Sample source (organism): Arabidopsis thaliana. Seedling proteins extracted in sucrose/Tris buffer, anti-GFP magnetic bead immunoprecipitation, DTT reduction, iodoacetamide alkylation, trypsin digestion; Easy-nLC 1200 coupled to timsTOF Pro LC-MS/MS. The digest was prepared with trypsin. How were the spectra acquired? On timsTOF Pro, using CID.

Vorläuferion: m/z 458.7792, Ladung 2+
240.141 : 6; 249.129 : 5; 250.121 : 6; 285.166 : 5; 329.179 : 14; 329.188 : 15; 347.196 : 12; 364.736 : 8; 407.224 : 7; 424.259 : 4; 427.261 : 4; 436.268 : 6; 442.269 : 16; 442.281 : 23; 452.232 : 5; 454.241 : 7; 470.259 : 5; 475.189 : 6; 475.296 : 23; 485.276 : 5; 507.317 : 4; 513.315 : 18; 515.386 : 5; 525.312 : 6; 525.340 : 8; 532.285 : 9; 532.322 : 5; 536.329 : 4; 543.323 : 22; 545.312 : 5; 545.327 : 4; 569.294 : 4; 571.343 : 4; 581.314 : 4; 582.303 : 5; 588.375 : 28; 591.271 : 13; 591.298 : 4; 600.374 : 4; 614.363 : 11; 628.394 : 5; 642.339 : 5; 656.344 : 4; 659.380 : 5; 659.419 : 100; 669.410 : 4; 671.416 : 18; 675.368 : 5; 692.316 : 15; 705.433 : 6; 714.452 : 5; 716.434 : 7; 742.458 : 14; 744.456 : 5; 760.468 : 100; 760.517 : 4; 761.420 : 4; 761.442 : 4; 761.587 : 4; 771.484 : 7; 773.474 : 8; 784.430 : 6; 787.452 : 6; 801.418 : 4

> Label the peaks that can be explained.
347.196 (y3 +EAK), 475.296 (y4 +K), 588.375 (y5 +L), 659.419 (y6 +A), 760.468 (y7 +T), 329.179 (b3 +[Carbamidomethyl]-VTA), 442.269 (b4 +L), 329.188 (y3-H2O), 571.343 (y5-NH3), 742.458 (y7-H2O), 240.141 (b2-H2O), 424.259 (b4-H2O)

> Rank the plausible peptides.
[Carbamidomethyl]-VTALKEAK 0.85; alternatively something else 0.15

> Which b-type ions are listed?
b3 and b4.

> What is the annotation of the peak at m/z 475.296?
The m/z 475.296 peak is y4, meaning the last 4 residues (KEAK), charge 1+.

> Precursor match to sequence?
Since the calculated m/z is 458.7767, the error works out to +5.4 ppm.

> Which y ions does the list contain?
y3, y4, y5, y6 and y7.